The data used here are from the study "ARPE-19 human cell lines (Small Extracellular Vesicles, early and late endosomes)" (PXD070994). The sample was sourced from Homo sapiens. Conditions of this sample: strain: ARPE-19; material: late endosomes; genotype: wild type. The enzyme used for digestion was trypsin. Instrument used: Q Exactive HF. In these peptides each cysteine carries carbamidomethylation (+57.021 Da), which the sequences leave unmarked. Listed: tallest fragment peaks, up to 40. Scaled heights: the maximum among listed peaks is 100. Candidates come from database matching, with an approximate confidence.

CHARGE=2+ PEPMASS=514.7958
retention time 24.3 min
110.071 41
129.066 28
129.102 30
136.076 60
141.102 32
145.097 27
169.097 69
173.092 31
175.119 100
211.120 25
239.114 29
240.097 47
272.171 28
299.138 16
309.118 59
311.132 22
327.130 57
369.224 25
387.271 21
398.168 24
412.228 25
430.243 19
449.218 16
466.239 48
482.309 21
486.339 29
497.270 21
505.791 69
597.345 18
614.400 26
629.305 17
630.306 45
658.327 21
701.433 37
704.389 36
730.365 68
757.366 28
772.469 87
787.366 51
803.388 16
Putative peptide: QQASQVLVR, probability 0.99
Theoretical neutral mass: 1027.5774 Da
Precursor mass error: -0.4 ppm
Bonds covered: 6 of 8
Organism: Homo sapiens
Observed mass: 1027.577 Da
Order not shown by the fragments: L7-V8
What each peak is: 175.119 is y1; 239.114 is b2-H2O; 240.097 is b2-NH3; 311.132 is b3-NH3; 387.271 is y3; 398.168 is b4-NH3; 486.339 is y4; 505.791 is parent-H2O++; 614.400 is y5; 701.433 is y6; 772.469 is y7